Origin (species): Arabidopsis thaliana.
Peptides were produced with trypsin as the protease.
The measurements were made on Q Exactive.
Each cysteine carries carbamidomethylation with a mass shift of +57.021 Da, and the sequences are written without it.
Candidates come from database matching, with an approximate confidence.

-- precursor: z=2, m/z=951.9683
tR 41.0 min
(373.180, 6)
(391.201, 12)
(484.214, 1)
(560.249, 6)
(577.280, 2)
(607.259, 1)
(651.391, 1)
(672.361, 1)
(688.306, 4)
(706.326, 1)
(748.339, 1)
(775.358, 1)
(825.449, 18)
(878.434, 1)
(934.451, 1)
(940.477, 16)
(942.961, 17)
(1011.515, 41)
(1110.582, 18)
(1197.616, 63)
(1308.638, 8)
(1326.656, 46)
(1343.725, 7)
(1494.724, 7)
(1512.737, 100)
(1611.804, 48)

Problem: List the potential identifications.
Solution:
  QYVWESVADSSSYLIR, near certain

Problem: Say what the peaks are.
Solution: b3 = 391.201, b4-NH3 = 560.249, b4 = 577.280, y5 = 651.391, b5-H2O = 688.306, b5 = 706.326, y7 = 825.449, y8 = 940.477, p-H2O²⁺ = 942.961, y9 = 1011.515, y10 = 1110.582, y11 = 1197.616, y12-H2O = 1308.638, y12 = 1326.656, y13-H2O = 1494.724, y13 = 1512.737, y14 = 1611.804